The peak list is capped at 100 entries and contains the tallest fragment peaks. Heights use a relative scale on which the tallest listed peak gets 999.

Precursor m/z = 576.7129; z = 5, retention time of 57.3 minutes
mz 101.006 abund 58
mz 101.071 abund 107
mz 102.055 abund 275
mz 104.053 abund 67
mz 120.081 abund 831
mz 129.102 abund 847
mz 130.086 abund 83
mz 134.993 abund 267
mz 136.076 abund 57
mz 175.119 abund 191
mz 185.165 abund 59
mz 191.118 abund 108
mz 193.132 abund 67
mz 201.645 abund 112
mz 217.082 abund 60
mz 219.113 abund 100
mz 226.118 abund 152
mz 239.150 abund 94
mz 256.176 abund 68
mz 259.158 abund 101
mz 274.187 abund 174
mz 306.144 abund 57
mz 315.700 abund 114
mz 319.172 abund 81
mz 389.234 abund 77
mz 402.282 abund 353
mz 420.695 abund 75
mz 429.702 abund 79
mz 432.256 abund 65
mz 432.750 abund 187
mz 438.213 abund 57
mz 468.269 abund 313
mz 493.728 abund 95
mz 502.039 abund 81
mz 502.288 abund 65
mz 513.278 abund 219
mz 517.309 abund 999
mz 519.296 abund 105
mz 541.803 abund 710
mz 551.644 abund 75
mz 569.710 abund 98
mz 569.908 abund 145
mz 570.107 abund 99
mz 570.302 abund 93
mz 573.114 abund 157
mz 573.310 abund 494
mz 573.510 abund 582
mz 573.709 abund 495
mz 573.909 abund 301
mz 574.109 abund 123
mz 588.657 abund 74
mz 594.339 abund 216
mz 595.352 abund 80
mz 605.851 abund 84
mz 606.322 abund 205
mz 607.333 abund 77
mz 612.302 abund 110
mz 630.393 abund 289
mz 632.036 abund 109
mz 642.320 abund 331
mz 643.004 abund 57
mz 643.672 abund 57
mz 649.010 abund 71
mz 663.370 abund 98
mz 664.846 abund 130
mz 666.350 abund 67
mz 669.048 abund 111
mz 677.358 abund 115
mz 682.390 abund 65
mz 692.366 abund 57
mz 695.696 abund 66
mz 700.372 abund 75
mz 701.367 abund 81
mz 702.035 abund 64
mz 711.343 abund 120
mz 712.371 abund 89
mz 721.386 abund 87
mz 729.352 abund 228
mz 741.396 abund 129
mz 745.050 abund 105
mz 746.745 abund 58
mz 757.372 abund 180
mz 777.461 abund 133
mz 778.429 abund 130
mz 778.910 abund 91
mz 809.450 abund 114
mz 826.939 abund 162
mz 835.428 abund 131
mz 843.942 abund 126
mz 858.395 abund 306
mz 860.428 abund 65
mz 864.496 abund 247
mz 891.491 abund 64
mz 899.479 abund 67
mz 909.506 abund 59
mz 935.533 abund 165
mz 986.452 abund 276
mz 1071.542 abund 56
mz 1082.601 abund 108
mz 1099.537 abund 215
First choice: VRQEESEQIKTLNNKFASFIDKVR
Posterior probability: 99%
Mods: none | Precursor error: -0.7 ppm | Intensity explained: 67% | Organism: Homo sapiens
Marked peaks: 517.309 -> y4, 120.081 -> b2-17^2+, 541.803 -> y9^2+, 573.510 -> p-17^5+ iso1, 573.709 -> p-17^5+ iso2, 573.310 -> p-17^5+, 402.282 -> y3, 642.320 -> b5, 468.269 -> y8^2+, 858.395 -> b7, 573.909 -> p-17^5+ iso3, 630.393 -> y5, 986.452 -> b8, 102.055 -> imm(E), 864.496 -> y7, 729.352 -> b6, 513.278 -> b4, 594.339 -> y15^3+, 1099.537 -> b9, 175.119 -> y1, 432.750 -> y7^2+, 274.187 -> y2, 935.533 -> y8, 573.114 -> p-18^5+, 777.461 -> y6, 835.428 -> b14^2+, 664.846 -> b11^2+, 711.343 -> b6-18, 315.700 -> y5^2+, 201.645 -> y3^2+, 632.036 -> y16^3+, 191.118 -> int(FA-28), 1082.601 -> y9, 101.071 -> imm(Q), 259.158 -> y4^2+, 219.113 -> int(FA), 493.728 -> b8^2+, 239.150 -> b2-17, 721.386 -> b12^2+, 605.851 -> y10^2+, 429.702 -> b7^2+, 389.234 -> y6^2+, 551.644 -> y14^3+, 420.695 -> b7-18^2+, 649.010 -> b16^3+, 256.176 -> b2, 193.132 -> y3-17^2+, 899.479 -> b15^2+, 217.082 -> int(ES), 746.745 -> y19^3+, 306.144 -> int(FAS), 1071.542 -> a9

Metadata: Sample: Homo sapiens. Experimental condition: run type: fraction series; material: ureter tissue; clinical group: healthy; extract: whole tissue protein extract, OFFGel isoelectric focusing prefractionation, tryptic digest; method: Q Exactive, 120 min reversed-phase gradient, DDA; fraction: OFFGel fraction 5. For digestion, trypsin was used. The experiment used HCD for fragmentation.